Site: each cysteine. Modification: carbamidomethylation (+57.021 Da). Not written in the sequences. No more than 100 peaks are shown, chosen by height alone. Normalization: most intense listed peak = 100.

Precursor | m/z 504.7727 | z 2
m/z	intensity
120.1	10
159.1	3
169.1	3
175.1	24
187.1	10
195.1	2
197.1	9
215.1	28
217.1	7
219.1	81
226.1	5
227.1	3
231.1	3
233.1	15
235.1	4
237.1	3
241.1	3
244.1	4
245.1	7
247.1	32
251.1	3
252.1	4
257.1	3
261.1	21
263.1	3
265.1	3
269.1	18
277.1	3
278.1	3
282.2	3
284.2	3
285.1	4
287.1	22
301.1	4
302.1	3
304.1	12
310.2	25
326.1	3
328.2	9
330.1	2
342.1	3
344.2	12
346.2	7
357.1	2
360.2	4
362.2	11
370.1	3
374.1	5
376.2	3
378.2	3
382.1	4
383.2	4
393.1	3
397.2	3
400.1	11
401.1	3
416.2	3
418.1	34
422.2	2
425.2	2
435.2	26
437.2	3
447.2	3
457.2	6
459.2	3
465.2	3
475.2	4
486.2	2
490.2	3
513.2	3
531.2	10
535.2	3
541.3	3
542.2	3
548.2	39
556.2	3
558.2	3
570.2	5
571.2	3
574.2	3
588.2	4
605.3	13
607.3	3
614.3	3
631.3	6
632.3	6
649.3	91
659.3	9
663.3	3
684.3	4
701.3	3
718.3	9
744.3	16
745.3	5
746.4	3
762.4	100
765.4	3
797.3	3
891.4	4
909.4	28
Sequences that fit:
1. VFLTLMER [confident]
Elemental formula: C46H77N11O12S | Calculated mass: 1007.5474 Da | Error: -16.4 ppm | Cleavages seen: 7 of 7 | Residues the ladder does not order: none
Fragment matches:
175.1 → y1
304.1 → y2
435.2 → y3
548.2 → y4
649.3 → y5
762.4 → y6
909.4 → y7
247.1 → b2
360.2 → b3
574.2 → b5
287.1 → y2-NH3
418.1 → y3-NH3
531.2 → y4-NH3
631.3 → y5-H2O
632.3 → y5-NH3
744.3 → y6-H2O
891.4 → y7-H2O
342.1 → b3-H2O
219.1 → a2
120.1 → F immonium

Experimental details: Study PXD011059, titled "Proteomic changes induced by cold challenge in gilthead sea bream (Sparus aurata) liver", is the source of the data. The sample is from Sparus aurata. Conditions of this sample: material: liver (pool of three fish); time: t0 (start, 18 °C); medium: experimental feed formulation; setting: recirculating aquaculture system tanks; extract: urea/thiourea/CHAPS protein extract, filter-aided tryptic digest. Protein cleavage by trypsin. The data come from Q-Tof Ultima. Fragment m/z values are accurate only to about 0.5.